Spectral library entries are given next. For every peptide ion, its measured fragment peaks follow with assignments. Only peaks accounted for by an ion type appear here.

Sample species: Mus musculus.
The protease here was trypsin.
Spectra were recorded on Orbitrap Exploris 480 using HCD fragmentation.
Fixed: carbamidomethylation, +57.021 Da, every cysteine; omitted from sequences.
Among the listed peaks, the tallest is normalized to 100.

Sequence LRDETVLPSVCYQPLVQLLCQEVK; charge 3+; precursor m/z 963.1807
129.102 14 y1-18
130.086 9 y1-17
133.043 15 imm C(cam)
136.076 39 imm Y
147.113 16 y1
266.150 10 int PSV-18
284.160 7 int PSV
310.212 8 int VLP
339.203 7 int QPL
438.270 9 int QPLV
444.190 10 int PSVC
452.159 13 int CYQ
503.286 6 y4
551.357 7 int PLVQL
663.311 25 y5
663.875 10 y11^2+
686.381 6 a6
714.378 27 b6
735.309 17 int PSVCYQ
776.393 21 y6
799.467 20 a7
827.461 100 b7
889.483 21 y7
993.542 9 b9-18
1000.517 11 y8-17
1011.549 13 b9
1017.539 25 y8
1082.615 17 a10
1110.613 23 b10
1116.610 18 y9
1229.695 7 y10
1270.638 16 b11
1326.745 68 y11
1405.709 9 a12
1433.710 7 b12
1434.715 7 b12 13C
1561.763 16 b13
Confidence: 90%

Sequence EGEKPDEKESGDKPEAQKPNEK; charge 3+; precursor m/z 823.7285
129.102 100 y1-18
147.113 5 y1
169.061 6 b2-18
187.070 6 b2
258.145 7 y2-18
298.102 5 b3-18
316.115 10 b3
341.146 9 int PNE
342.131 6 int PDE
390.195 5 y3
426.198 11 b4-18
469.243 8 y4-18
470.225 10 y4-17
487.250 40 y4
520.772 22 y9^2+
554.296 12 int PEAQK
584.822 15 y10^2+
615.342 10 y5
642.272 4 b12-18^2+
651.279 5 b12^2+
656.290 6 b6
706.320 20 b13-18^2+
714.363 6 y13^2+
714.862 6 y13^2+ 13C
715.321 23 b13^2+
718.694 8 y19^3+
778.878 6 y14^2+
814.435 13 y7
817.731 47 precursor-18^3+
842.937 9 y15^2+
907.457 10 y16^2+
943.467 6 y8
982.956 8 b18-18^2+
1004.490 9 y18-18^2+
1004.980 13 y18-17^2+
1013.489 59 y18^2+
1023.514 5 y9-17
1040.533 53 y9
1283.541 10 b12-18
1301.537 6 b12
1411.629 10 b13-18
1539.747 6 y14-17
Confidence: 99%

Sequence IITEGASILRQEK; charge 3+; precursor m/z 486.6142
112.087 8 imm R-17
129.102 67 y1-18
130.086 24 y1-17
147.112 43 y1
199.180 100 a2
227.175 26 b2
288.118 31 int TEG
428.257 9 y7-18^2+
437.262 10 y7^2+
501.290 30 y9^2+
543.283 11 y4-17
556.807 10 y10-18^2+
560.315 17 y4
565.813 12 y10^2+
616.333 34 y11^2+
673.398 40 y5
856.481 14 y7-17
873.507 62 y7
944.551 16 y8
984.543 14 y9-17
1001.571 87 y9
1130.615 14 y10
Confidence: 99%

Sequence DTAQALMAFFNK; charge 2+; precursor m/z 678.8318
120.081 100 imm F
129.102 40 y1-18
130.086 11 y1-17
147.113 18 y1
189.087 22 a2
199.071 43 b2-18
217.079 22 b2
244.129 9 y2-17
261.156 24 y2
270.108 26 b3-18
271.140 7 int AQA
288.120 5 b3
313.187 4 int QAL
316.168 11 int ALM
350.153 8 int MAF
387.203 5 int ALMA
391.198 4 y3-17
408.224 27 y3
416.176 8 b4
555.291 20 y4
600.291 5 b6
626.331 19 y5
714.308 5 b7-17
757.368 19 y6
870.455 17 y7
941.491 20 y8
1052.526 7 y9-17
1069.549 4 y9
Confidence: 99%

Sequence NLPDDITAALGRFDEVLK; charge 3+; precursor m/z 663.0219
120.081 62 imm F
129.102 16 y1-18
130.086 12 y1-17
147.113 24 y1
200.139 100 a2
228.134 14 b2
242.187 3 y2-18
260.197 18 y2
328.114 43 int PDD
359.265 4 y3
441.201 9 int LPDD
488.306 6 y4
542.242 3 int PDDIT
587.312 11 y16^3+
609.848 5 y11^2+
613.280 3 int PDDITA
660.370 14 y12^2+
716.911 9 y13^2+
774.425 15 y14^2+
831.937 20 y15^2+
880.464 40 y16^2+
963.525 9 y8
1076.609 7 y9
1147.648 10 y10
1218.685 11 y11
1319.730 17 y12
Confidence: 99%